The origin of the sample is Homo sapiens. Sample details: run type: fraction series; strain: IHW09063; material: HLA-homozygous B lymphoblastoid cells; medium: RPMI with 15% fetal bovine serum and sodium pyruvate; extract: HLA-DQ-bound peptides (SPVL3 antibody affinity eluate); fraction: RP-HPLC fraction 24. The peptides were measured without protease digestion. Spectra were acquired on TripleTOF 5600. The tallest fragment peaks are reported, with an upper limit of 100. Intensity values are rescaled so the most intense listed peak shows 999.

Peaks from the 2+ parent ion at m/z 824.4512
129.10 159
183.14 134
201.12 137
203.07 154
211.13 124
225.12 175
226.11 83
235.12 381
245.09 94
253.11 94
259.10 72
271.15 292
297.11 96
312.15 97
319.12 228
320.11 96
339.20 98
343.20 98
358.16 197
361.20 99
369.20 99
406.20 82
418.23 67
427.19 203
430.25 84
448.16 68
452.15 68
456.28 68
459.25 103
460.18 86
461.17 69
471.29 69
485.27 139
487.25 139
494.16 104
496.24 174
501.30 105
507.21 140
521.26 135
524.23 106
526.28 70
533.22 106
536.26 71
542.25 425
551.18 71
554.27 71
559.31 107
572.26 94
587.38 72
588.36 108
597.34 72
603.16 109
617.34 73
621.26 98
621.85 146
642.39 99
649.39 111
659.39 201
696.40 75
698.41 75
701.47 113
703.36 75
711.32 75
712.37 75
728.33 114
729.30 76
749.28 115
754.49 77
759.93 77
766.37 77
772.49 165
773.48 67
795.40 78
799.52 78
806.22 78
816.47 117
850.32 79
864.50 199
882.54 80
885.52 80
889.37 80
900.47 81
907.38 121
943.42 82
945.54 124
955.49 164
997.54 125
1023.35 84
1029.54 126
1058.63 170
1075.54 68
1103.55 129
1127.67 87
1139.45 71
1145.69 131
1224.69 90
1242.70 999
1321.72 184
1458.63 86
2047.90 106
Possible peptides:
  [+42.0106]-SLYPSLEDLKVDKV: 0.99
Modifications: acetylation on the N-terminus
Chemical formula: C75H122N16O25
Calculated monoisotopic mass: 1646.8767 Da
Protein's organism: Homo sapiens
Peak annotations:
ion	m/z
y3	361.20
y5	588.36
y6	701.47
y7	816.47
y8	945.54
y9	1058.63
y11	1242.70
y11^2	621.85
y13^2	759.93
b3	406.20
b6	703.36
y3-18	343.20
y10-18	1127.67
y11-18	1224.69
b2-18	225.12
b5-18	572.26
LED internal	358.16
DLKV internal	456.28
KVDK internal	471.29
PSLED internal	542.25